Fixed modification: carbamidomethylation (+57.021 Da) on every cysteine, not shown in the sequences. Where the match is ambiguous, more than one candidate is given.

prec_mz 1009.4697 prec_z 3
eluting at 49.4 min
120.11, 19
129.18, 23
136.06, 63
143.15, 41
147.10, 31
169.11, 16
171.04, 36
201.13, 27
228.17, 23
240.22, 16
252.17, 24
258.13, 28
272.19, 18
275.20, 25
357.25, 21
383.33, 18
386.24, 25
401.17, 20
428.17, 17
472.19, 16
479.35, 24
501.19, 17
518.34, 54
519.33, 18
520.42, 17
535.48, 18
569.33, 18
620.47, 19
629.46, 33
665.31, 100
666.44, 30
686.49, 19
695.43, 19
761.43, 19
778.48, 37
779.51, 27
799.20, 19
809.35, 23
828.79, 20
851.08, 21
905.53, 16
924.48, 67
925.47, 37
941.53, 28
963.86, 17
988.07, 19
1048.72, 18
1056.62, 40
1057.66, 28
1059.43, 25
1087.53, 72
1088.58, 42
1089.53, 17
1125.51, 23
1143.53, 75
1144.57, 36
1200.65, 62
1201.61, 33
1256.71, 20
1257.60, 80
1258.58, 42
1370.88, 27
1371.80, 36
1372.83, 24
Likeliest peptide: HNLNSENDYIGIEGVDLSDYIFNEQK
Probability: 99%
Precursor mass error: -2.3 ppm
Protein: Probable serine protease do-like (degP, P57322)
Residues: 388-413
Neutral mass: 3025.387 Da
Stretches of unproven order: H1-N2, L3-N4, S5-E6, I12-V15, N23-E24
Labelled peaks: y1+ 147.10 | y2+ 275.20 | y4+ 518.34 | y5+ 665.31 | y6+ 778.48 | y7+ 941.53 | y8+ 1056.62 | y9+ 1143.53 | y10+ 1256.71 | y11+ 1371.80 | b2+ 252.17 | b4+ 479.35 | b4++ 240.22 | b6+ 695.43 | b7+ 809.35 | b8+ 924.48 | b9+ 1087.53 | b10+ 1200.65 | b11+ 1257.60 | b11++ 629.46 | y1-H2O+ 129.18 | y2-NH3+ 258.13 | y3-H2O+ 386.24 | y6-NH3+ 761.43 | b15++ or y14++ 828.79 | Imm-F 120.11 | Imm-Y 136.06 | y4+ isotope 519.33 | y5+ isotope 666.44 | b8+ isotope 925.47 | y8+ isotope 1057.66 | b9+ isotope 1088.58 | y9+ isotope 1144.57 | b10+ isotope 1201.61 | b11+ isotope 1258.58 | y11+ isotope 1372.83

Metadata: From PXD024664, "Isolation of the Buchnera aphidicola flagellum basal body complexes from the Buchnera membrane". The sample material stems from Buchnera aphidicola str. APS (Acyrthosiphon pisum). Experimental condition: strain: APS (symbiont of Acyrthosiphon pisum); material: Buchnera cells isolated from pea aphids; host: Acyrthosiphon pisum line LSR1, 4th instar. The digestion used trypsin. Measurements were performed with Orbitrap Fusion as the instrument. The fragment scans are low resolution (about ±0.5 m/z).